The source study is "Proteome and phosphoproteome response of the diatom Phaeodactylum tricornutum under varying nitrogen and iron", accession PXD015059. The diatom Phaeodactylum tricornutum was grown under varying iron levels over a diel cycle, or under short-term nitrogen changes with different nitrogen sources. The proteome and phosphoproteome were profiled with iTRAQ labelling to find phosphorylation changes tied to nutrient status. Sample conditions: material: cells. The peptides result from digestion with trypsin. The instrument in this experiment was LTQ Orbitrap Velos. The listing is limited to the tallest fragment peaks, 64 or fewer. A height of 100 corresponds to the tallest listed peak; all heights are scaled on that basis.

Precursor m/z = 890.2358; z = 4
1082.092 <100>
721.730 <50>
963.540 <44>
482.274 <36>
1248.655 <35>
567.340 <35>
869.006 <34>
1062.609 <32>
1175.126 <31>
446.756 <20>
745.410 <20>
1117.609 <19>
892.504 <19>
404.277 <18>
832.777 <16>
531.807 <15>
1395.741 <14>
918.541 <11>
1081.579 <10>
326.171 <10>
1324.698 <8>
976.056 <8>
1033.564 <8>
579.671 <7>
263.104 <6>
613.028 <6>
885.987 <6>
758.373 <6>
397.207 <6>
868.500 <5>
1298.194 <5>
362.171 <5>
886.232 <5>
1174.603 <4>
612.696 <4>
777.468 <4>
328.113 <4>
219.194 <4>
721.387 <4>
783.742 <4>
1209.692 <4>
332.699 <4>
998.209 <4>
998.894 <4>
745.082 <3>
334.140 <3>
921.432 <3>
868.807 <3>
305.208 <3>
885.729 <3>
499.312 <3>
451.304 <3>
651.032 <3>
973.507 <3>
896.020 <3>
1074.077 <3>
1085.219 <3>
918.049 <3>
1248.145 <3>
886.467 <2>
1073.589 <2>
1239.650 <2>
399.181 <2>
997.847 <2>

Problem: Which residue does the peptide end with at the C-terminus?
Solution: Arginine [R].

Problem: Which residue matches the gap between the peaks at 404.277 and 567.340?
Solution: The residue matching the gap of 163.063 is tyrosine (Y), residue mass 163.063.

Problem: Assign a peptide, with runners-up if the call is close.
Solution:
1) [iTRAQ8plex]-VYPLDAVFDAPDDVPDEIK[iTRAQ8plex]ENK[iTRAQ8plex]R (almost certain)

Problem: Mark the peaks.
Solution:
869.006	y9^2
579.671	y9^3
918.541	y10^2
612.696	y10^3
976.056	y11^2
651.032	y11^3
1033.564	y12^2
1082.092	y13^2
721.730	y13^3
1117.609	y14^2
745.410	y14^3
1175.126	y15^2
783.742	y15^3
1248.655	y16^2
832.777	y16^3
1298.194	y17^2
404.277	b1
567.340	b2
777.468	b4
892.504	b5
963.540	b6
1062.609	b7
1324.698	b9
1395.741	b10
1073.589	y13-17^2
1239.650	y16-18^2
885.729	precursor-18^4
885.987	precursor-17^4
326.171	internal PLD
328.113	internal PDD
334.140	internal FDA
362.171	internal VFD
397.207	internal PLDA
613.028	y10^3 iso1
886.232	precursor-17^4 iso1

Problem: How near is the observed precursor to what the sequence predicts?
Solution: Using the theoretical m/z of 890.2368, one obtains an error of -1.1 ppm.

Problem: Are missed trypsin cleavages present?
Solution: n = 2; after K19 and K22.